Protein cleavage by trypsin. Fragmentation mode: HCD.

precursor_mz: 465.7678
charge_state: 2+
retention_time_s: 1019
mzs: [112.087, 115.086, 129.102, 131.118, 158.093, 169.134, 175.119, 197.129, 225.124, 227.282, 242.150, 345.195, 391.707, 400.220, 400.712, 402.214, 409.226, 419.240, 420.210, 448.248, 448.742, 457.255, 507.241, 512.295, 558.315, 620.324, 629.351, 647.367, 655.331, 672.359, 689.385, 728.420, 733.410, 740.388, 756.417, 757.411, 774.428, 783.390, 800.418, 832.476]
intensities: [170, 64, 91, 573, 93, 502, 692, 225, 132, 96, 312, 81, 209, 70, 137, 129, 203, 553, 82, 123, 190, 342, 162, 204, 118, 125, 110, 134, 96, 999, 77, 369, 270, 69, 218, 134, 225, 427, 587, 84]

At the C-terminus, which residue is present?
R, that is, arginine.

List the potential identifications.
LQNRPFR
Estimated probability: 95%
Also possible: none found

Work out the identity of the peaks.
{"112.087": "immonium R-NH3", "158.093": "y1-NH3", "175.119": "y1", "225.124": "b2-NH3", "242.150": "b2", "345.195": "y5++", "400.712": "y6-NH3++", "402.214": "y3-NH3", "409.226": "y6++", "419.240": "y3", "457.255": "parent-NH3++", "512.295": "b4", "558.315": "y4-NH3", "672.359": "y5-NH3", "689.385": "y5", "728.420": "a6", "756.417": "b6", "800.418": "y6-NH3"}